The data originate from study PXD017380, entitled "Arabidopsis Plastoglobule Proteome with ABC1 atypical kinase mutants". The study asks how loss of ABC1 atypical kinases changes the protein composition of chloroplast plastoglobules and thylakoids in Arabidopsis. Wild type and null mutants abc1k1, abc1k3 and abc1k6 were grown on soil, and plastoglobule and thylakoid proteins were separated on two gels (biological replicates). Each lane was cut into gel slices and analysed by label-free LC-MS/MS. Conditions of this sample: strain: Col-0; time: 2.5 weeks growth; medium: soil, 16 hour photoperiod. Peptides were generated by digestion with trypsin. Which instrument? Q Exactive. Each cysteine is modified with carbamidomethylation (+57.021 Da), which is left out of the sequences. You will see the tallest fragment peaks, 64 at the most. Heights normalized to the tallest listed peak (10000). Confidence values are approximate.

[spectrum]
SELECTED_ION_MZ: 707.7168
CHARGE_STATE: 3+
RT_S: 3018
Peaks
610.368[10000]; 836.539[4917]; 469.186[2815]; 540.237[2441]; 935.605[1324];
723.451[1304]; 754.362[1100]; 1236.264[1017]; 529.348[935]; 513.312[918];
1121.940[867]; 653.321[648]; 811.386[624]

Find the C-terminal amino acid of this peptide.
Residue: arginine (R).

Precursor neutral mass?
Evaluating 3 × (m/z − 1.00728) gives 2120.129 Da.

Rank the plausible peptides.
[-17.0265]-QLEDALTGM[+15.9949]DLVIIPAGIPR
Match probability: 0.99

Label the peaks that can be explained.
b4 469.186; y5 513.312; b5 540.237; y6 610.368; b6 653.321; y7 723.451; b7 754.362; b8 811.386; y8 836.539; y9 935.605

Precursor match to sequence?
+4.6 ppm, based on a calculated m/z of 707.7135.